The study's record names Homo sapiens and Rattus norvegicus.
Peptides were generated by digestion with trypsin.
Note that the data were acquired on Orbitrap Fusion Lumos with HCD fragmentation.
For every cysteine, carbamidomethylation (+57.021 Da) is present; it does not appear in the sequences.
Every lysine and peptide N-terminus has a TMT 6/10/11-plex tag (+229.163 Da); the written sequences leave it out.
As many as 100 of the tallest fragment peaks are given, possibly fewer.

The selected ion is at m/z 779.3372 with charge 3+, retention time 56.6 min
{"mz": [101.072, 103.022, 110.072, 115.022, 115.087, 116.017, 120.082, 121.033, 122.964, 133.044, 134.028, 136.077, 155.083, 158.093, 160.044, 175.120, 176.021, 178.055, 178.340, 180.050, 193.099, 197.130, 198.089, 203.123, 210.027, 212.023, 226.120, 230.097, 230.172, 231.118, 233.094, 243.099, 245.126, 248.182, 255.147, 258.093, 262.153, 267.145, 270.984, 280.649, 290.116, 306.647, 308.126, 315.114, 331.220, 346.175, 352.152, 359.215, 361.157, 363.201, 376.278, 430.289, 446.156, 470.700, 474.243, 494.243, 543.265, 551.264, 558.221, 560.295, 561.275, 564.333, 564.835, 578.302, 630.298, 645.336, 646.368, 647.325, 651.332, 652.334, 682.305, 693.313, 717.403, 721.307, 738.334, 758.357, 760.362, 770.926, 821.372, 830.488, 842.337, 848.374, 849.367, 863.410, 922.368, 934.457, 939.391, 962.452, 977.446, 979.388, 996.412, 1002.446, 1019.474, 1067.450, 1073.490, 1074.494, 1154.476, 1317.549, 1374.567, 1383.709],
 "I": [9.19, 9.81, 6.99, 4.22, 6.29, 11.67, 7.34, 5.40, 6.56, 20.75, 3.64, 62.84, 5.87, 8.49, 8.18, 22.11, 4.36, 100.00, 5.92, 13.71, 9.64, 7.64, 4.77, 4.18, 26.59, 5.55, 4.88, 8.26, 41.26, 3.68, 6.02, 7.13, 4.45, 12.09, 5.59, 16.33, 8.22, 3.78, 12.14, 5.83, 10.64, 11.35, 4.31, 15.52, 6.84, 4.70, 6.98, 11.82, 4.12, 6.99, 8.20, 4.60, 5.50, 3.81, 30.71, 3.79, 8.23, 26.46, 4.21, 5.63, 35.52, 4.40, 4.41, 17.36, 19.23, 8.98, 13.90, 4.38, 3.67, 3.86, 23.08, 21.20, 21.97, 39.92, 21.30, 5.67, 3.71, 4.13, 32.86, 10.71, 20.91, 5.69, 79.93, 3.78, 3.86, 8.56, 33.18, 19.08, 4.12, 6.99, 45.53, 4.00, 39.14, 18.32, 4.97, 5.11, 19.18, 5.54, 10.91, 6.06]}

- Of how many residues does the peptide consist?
  Length: 19 residues.

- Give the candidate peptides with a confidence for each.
  EDSCQLGYSAGPCMGMTSR
Confidence: 0.99

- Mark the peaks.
  101.072 imm. Q | 133.044 imm. C(cam) | 136.077 imm. Y | 155.083 internal-GP | 158.093 y1-NH3 | 175.120 y1 | 226.120 internal-AGP | 230.097 internal-PC-CO | 230.172 intact tag | 245.126 y2-NH3 | 258.093 internal-PC | 262.153 y2 | 290.116 internal-GYS-H2O | 308.126 internal-GYS | 315.114 internal-GPC | 331.220 a1 | 346.175 y3-NH3 | 359.215 b1 | 363.201 y3 | 446.156 internal-GPCM | 474.243 b2 | 494.243 y4 | 543.265 b3-H2O | 551.264 y5 | 561.275 b3 | 682.305 y6 | 693.313 a4 | 721.307 b4 | 821.372 a5 | 842.337 y7 | 849.367 b5 | 922.368 y8-NH3 | 934.457 a6 | 939.391 y8 | 962.452 b6 | 979.388 y9-NH3 | 996.412 y9 | 1002.446 b7-NH3 | 1019.474 b7 | 1067.450 y10 | 1154.476 y11 | 1317.549 y12 | 1374.567 y13

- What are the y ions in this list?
  y1, y2, y3, y4, y5, y6, y7, y8, y9, y10, y11, y12 and y13.

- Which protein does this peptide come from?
  Protein AMBP (AMBP, P02760, Homo sapiens), residues 228 to 246.

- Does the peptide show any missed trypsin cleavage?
  Count: 0.

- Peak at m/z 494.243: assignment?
  Ion y4 is the peak at m/z 494.243: the last 4 residues (MTSR), charge 1+.